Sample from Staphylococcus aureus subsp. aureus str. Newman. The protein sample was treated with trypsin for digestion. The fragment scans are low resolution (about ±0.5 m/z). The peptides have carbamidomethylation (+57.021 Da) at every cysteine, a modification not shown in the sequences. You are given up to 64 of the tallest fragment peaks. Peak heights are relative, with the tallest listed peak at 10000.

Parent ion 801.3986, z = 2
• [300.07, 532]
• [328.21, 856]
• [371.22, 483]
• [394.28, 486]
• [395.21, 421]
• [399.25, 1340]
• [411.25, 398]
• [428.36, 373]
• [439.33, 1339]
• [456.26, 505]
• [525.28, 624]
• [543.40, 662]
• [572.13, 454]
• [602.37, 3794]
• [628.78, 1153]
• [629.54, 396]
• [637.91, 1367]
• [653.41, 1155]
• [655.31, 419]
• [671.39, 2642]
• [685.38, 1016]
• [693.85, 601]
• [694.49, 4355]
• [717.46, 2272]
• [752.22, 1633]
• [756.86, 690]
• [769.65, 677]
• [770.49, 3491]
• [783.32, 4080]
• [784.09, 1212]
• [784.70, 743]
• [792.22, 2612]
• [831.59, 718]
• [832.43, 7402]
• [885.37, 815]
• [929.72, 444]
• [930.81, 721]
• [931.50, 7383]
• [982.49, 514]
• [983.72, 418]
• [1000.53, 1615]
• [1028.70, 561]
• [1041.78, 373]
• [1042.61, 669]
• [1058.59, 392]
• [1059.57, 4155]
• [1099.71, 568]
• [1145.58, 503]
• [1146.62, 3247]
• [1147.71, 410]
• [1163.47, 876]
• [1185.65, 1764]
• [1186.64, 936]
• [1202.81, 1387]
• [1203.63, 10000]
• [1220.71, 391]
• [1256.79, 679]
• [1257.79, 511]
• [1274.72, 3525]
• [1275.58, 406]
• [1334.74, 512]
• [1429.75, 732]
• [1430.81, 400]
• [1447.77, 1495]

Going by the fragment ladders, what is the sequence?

Precursor (2+) at m/z 801.3986: neutral mass 1600.783 Da.

Starting from water plus a proton (19.018), the y series reads from the C-terminus:
y(n) 439.33: +420.31 = a gap of unknown composition
y(n) 602.37: +163.04 = Y
y(n) 717.46: +115.09 = D
y(n) 832.43: +114.97 = D
y(n) 931.50: +99.07 = V
y(n) 1059.57: +128.07 = K/Q
y(n) 1146.62: +87.05 = S
y(n) 1203.63: +57.01 = G
y(n) 1274.72: +71.09 = A
Last y ion to whole peptide (MH+): 327.07 = a gap of unknown composition

Series: b; read from: N-terminus; start: a proton (1.007):
b(n) 328.21: +327.20 = a gap of unknown composition
b(n) 399.25: +71.04 = A
b(n) 456.26: +57.01 = G
b(n) 543.40: +87.14 = S
b(n) 671.39: +127.99 = K/Q
b(n) 770.49: +99.10 = V
b(n) 885.37: +114.88 = D
b(n) 1000.53: +115.16 = D
b(n) 1163.47: +162.94 = Y
b(n) 1220.71: +57.24 = G
b(n) 1334.74: +114.03 = N
b(n) 1447.77: +113.03 = L/I
MH+ less water exceeds the last b ion by 136.01, corresponding to a gap of unknown composition

Together the steps give <327.20>AGS(K/Q)VDDYGNL<136.01>, with each open stretch written as its mass. Each L may be isoleucine.

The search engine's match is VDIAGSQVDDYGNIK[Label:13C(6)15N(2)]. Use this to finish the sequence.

327.20 Da is VDI, whose residues add up to 327.179.
136.01 Da is K[Label:13C(6)15N(2)], whose residues add up to 136.109.
The peptide's calculated mass is 1600.782 Da.

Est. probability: 0.99
What each peak is: 439.33: y4+, 602.37: y5+, 717.46: y6+, 832.43: y7+, 931.50: y8+, 1059.57: y9+, 1146.62: y10+, 1203.63: y11+, 1274.72: y12+, 637.91: y12++, 694.49: y13++, 752.22: y14++, 328.21: b3+, 399.25: b4+, 456.26: b5+, 543.40: b6+, 671.39: b7+, 770.49: b8+, 885.37: b9+, 1000.53: b10+, 1163.47: b11+, 1220.71: b12+, 1334.74: b13+, 1447.77: b14+, 1042.61: y9-NH3+, 1185.65: y11-H2O+, 1256.79: y12-H2O+, 628.78: y12-H2O++, 685.38: y13-H2O++, 525.28: b6-H2O+, 653.41: b7-H2O+, 982.49: b10-H2O+, 1145.58: b11-H2O+, 1429.75: b14-H2O+, 371.22: a4+, 428.36: a5+, 792.22: precursor-H2O++, 1147.71: y10+ isotope, 1257.79: y12-H2O+ isotope, 1275.58: y12+ isotope